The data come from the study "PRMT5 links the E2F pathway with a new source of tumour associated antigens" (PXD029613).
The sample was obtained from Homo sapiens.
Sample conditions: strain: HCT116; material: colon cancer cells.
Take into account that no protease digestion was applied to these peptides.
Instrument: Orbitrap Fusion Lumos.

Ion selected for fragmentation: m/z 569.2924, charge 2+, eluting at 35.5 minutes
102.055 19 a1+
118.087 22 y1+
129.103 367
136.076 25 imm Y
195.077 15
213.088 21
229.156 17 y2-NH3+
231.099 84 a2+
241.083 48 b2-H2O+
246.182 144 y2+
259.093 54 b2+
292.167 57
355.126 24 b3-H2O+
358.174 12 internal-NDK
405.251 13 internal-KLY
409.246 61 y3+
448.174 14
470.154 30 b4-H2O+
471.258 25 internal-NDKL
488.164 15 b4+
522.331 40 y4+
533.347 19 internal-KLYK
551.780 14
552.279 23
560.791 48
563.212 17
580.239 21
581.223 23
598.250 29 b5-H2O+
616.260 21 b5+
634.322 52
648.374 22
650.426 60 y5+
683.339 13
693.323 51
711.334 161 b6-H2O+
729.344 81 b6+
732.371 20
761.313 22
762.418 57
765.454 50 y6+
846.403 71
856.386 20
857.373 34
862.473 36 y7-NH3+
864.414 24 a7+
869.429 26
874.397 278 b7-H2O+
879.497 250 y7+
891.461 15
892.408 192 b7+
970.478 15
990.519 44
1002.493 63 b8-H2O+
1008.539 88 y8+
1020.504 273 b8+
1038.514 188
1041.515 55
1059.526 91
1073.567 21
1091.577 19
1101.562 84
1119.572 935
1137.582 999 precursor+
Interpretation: EENDKLYKV (99%)
Elemental formula: C50H80N12O18 | Theoretical neutral mass: 1136.5714 Da | Cleavages seen: 8 of 8 | Source protein: Nesprin-2 (SYNE2, Q8WXH0) | Location: 3128-3136